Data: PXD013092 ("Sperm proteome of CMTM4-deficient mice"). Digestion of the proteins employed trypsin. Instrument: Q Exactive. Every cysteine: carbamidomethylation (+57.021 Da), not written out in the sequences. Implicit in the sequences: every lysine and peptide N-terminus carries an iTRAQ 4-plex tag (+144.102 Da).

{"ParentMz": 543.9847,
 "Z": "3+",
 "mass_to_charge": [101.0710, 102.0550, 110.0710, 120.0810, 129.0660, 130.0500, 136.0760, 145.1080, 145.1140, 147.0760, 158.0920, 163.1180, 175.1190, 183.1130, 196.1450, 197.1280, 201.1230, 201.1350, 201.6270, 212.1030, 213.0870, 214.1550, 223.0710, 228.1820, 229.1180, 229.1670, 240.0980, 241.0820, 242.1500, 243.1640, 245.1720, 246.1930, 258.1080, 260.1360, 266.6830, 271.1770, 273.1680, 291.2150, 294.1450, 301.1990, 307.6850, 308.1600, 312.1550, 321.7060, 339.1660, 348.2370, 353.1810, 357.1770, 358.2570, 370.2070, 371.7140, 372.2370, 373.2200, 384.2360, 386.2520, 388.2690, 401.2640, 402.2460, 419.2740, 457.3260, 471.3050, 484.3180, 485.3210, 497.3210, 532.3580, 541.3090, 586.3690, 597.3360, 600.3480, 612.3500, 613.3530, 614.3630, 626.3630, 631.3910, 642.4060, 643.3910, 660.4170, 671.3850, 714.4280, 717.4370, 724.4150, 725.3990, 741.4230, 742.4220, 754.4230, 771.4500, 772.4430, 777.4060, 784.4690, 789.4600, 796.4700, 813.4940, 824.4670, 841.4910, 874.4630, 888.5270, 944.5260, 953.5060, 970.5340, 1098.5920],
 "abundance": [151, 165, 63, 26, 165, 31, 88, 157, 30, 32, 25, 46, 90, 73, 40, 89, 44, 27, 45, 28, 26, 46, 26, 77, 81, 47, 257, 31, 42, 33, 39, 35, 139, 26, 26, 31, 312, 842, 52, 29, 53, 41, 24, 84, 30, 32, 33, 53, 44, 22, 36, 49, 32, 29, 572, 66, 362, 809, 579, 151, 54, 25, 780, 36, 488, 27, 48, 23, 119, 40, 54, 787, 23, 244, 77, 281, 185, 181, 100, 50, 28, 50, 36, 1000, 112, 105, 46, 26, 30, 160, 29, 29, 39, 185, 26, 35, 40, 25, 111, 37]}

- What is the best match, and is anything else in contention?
  QLVEQVEQIQK
Match probability: 0.99
Next best: none close

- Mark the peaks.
  imm Q at 101.0710 | imm E at 102.0550 | tag ion at 145.1080 | internal VE-CO at 201.1230 | y2-NH3 2+ at 201.6270 | internal QI-CO at 214.1550 | internal VE at 229.1180 | internal EQ-H2O at 240.0980 | internal QI at 242.1500 | a1 at 245.1720 | internal EQ at 258.1080 | y3 2+ at 266.6830 | b1 at 273.1680 | y1 at 291.2150 | internal VEQ-H2O at 339.1660 | internal VEQ at 357.1770 | a2 at 358.2570 | internal QIQ at 370.2070 | b2 at 386.2520 | y2-H2O at 401.2640 | y2-NH3 at 402.2460 | y2 at 419.2740 | a3 at 457.3260 | b3 at 485.3210 | y3 at 532.3580 | a4 at 586.3690 | b4-NH3 at 597.3360 | b4 at 614.3630 | y4-H2O at 642.4060 | y4-NH3 at 643.3910 | y4 at 660.4170 | a5 at 714.4280 | b5-H2O at 724.4150 | b5-NH3 at 725.3990 | b5 at 742.4220 | y5-H2O at 771.4500 | y5 at 789.4600 | a6 at 813.4940 | b6-NH3 at 824.4670 | b6 at 841.4910 | y6 at 888.5270 | b7-NH3 at 953.5060 | b7 at 970.5340 | b8 at 1098.5920

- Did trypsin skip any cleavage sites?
  No missed cleavages.

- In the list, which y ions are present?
  y1, y2, y3, y4, y5 and y6.

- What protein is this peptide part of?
  Transmembrane emp24 domain-containing protein 9 (Tmed9, Q99KF1), residues 170 to 180.